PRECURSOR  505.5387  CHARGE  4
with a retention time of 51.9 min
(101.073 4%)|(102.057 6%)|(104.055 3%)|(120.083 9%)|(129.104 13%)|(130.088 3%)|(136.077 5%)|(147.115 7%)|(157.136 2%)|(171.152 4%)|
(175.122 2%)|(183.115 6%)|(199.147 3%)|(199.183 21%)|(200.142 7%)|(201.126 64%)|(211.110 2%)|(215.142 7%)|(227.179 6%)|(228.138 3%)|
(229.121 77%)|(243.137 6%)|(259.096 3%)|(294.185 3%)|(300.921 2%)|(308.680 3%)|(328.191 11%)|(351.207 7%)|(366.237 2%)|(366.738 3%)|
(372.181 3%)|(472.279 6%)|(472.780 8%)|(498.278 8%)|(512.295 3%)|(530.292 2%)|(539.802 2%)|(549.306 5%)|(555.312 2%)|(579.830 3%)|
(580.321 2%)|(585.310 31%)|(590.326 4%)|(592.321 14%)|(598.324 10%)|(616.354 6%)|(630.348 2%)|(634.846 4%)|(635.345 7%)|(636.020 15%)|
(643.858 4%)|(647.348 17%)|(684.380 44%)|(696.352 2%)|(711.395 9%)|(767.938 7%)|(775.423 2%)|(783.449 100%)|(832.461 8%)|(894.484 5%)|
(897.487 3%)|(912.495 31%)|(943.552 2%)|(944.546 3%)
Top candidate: ILEELKNTFRPEFINR
ID confidence: confident
Mods: none; Calculated monoisotopic mass: 2018.0949 Da; Mass error: +15.2 ppm; Bonds covered: 10 of 15; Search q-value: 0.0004; Measured neutral mass: 2018.126 Da; Order taken from the database: F9-R10, P11-N15
Matched peaks:
(101.073 4%) unknown|(102.057 6%) Imm-E|(104.055 3%) unknown|(120.083 9%) Imm-F|(129.104 13%) unknown|(130.088 3%) unknown|(136.077 5%) unknown|(147.115 7%) unknown|(157.136 2%) unknown|(171.152 4%) unknown|
(175.122 2%) y1|(183.115 6%) unknown|(199.147 3%) unknown|(199.183 21%) a2|(200.142 7%) unknown|(201.126 64%) unknown|(211.110 2%) unknown|(215.142 7%) unknown|(227.179 6%) b2|(228.138 3%) unknown|
(229.121 77%) unknown|(243.137 6%) unknown|(259.096 3%) unknown|(294.185 3%) unknown|(300.921 2%) unknown|(308.680 3%) unknown|(328.191 11%) unknown|(351.207 7%) unknown|(366.237 2%) unknown|(366.738 3%) unknown|
(372.181 3%) unknown|(472.279 6%) unknown|(472.780 8%) unknown|(498.278 8%) unknown|(512.295 3%) y12³⁺|(530.292 2%) unknown|(539.802 2%) y8²⁺|(549.306 5%) unknown|(555.312 2%) y13³⁺|(579.830 3%) unknown|
(580.321 2%) unknown|(585.310 31%) unknown|(590.326 4%) y9²⁺|(592.321 14%) unknown|(598.324 10%) y14³⁺|(616.354 6%) unknown|(630.348 2%) unknown|(634.846 4%) unknown|(635.345 7%) unknown|(636.020 15%) y15³⁺|
(643.858 4%) unknown|(647.348 17%) y10²⁺|(684.380 44%) unknown|(696.352 2%) unknown|(711.395 9%) y11²⁺|(767.938 7%) y12²⁺|(775.423 2%) y6|(783.449 100%) unknown|(832.461 8%) y13²⁺|(894.484 5%) unknown|
(897.487 3%) unknown|(912.495 31%) unknown|(943.552 2%) unknown|(944.546 3%) unknown
Probably co-isolated: VEVVSFGFK, 2+, precursor 506.29. Ions: 147.115 -> y1, 229.121 -> b2, 294.185 -> y2, 328.191 -> b3, 351.207 -> y3, 498.278 -> y4, 585.310 -> y5, 684.380 -> y6, 783.449 -> y7, 912.495 -> y8

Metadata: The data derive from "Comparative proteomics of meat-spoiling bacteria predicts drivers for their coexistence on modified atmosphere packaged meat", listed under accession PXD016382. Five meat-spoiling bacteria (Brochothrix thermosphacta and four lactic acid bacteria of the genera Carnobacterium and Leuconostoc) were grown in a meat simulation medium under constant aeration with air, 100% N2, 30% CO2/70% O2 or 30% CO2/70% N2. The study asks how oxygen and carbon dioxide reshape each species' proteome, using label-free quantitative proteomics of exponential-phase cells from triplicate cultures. Sample conditions: material: bacterial cells; medium: meat simulation medium; time: exponential growth phase. The digestion used trypsin. Which instrument and fragmentation? Q Exactive HF-X and HCD.